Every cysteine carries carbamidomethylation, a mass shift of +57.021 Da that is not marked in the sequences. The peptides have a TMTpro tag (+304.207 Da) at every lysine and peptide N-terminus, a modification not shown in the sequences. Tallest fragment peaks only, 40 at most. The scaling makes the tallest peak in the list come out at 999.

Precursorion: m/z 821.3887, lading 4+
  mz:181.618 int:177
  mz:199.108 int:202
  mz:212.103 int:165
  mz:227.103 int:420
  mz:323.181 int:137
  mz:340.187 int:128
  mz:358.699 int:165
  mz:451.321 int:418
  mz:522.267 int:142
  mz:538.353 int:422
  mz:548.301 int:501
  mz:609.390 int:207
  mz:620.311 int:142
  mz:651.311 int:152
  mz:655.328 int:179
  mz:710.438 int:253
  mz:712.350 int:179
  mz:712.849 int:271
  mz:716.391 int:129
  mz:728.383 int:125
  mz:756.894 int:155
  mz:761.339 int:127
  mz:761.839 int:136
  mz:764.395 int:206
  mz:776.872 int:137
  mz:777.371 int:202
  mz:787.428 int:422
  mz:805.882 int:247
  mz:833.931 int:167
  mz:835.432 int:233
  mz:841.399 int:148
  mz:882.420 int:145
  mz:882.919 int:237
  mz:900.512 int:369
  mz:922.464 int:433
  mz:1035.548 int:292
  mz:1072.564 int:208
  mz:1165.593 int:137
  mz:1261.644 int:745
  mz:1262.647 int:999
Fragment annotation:
y4 522.267
y5 +E 651.311
y6 +L 764.395
y7 +A 835.432
y8 +S 922.464
y9 +L 1035.548
y11 +PE 1261.644
b10^2 761.339
b9-98^2 655.328
b10-98^2 712.350
b11-98^2 776.872
internal-PEL 340.187
b10-98^2 13C 712.849
b10^2 13C 761.839
b11-98^2 13C 777.371
y11 13C 1262.647
Suggested sequence: RLS(ph)LES(ph)EGANEGATAAPELSALEEAFR 90%
PTMs: phosphorylation on S3 and phosphorylation on S6 | Calculated monoisotopic mass: 3281.5179 Da | Bonds covered: 8 of 26 | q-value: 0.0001 | Order taken from the database: R1-N10, E11-A16, P17-E18, E24-R27

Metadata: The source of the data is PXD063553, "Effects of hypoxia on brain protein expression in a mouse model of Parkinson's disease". Taxonomy: Mus musculus. Sample details: strain: C57BL/6J; material: substantia nigra; extract: phosphopeptide enrichment (Fe-NTA); method: TMTpro multiplex, Orbitrap LC-MS/MS; mixed conditions: alpha-synuclein monomer or preformed fibril injection, normoxia (21% oxygen) or hypoxia (11% oxygen). Proteins were subjected to digestion with trypsin. Tandem mass spectra were obtained by HCD.